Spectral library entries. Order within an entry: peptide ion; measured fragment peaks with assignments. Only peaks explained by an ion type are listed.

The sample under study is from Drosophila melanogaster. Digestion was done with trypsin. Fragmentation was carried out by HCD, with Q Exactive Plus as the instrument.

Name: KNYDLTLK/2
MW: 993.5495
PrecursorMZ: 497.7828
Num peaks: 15
74.061 7 immonium T
84.082 72 immonium K-NH3
86.097 100 immonium L/I
101.108 6 a1
129.103 85 y1-H2O
130.087 13 y1-NH3
136.076 16 immonium Y
147.113 28 y1
226.119 6 b2-NH3
260.197 6 y2
361.246 4 y3
474.330 6 y4
489.269 23 precursor-NH3++
752.420 11 y6
866.462 23 y7
Confidence in the match: confident, 99%